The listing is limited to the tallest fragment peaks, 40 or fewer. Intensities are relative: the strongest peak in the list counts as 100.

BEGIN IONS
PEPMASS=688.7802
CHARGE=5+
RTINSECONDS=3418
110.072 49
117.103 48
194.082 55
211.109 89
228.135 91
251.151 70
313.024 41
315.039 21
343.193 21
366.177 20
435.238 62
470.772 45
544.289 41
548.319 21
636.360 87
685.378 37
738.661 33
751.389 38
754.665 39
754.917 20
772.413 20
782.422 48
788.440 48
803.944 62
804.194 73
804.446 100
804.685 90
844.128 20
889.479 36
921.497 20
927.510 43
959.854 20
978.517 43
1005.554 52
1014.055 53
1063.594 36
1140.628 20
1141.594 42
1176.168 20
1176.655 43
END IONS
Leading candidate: VQPTHVIHLAAM[+15.9949]VGGLFRNIKYNLDFWRK (90%)
PTMs: oxidation on M12
Formula: C160H247N45O38S
Calculated monoisotopic mass: 3438.8499 Da
Error: +4.3 ppm
Share of listed intensity explained: 40%
Source protein: GDP-L-fucose synthase (GFUS, Q13630)
Taxon: Homo sapiens
Observed mass: 3438.865 Da
Fragment assignments:
110.072 imm. H
211.109 b(2)-17
228.135 b(2)
435.238 int PTHV
548.319 int PTHVI
636.360 y(4)
685.378 precursor-17(5+)
751.389 y(5)
959.854 y(24)(3+)
978.517 y(7)
1005.554 y(25)(3+)
1014.055 y(16)(2+)
1063.594 y(17)(2+)
1141.594 y(8)

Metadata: Sampled organism(s): Homo sapiens. The sample was digested using trypsin. Precursor fragmentation: HCD.